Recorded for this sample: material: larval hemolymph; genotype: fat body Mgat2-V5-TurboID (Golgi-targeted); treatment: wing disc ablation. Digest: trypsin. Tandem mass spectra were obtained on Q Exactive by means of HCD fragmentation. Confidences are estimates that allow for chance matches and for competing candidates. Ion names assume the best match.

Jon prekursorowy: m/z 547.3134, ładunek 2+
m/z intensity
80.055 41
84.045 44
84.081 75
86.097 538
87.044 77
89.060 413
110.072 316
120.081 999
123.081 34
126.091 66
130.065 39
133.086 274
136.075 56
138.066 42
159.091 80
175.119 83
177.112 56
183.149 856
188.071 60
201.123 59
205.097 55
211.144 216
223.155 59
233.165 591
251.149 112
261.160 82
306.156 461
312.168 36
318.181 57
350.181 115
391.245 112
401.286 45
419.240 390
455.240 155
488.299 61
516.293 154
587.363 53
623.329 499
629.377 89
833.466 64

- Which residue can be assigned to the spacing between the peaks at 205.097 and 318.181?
  A difference of 113.084 is observed; it matches leucine or isoleucine (L/I), residue mass 113.084.

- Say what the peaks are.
  y_1 +W = 205.10, y_2 +I = 318.18, y_3 +H = 455.24, y_5 +PA = 623.33, y_5(2+) = 312.17, y_7 +PI = 833.47, b_2 +FL = 261.16, a_2 = 233.17, internal-LP-28 = 183.15, internal-LP = 211.14, internal-HI-28 = 223.16, internal-HI = 251.15, internal-PAH = 306.16, internal-IPAH = 419.24, internal-PIPAH = 516.29, internal-PIPAHI = 629.38, immonium L/I = 86.10, immonium H = 110.07, immonium F = 120.08, immonium W = 159.09

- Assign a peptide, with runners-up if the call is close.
  1. FLPIPAHIW [98%]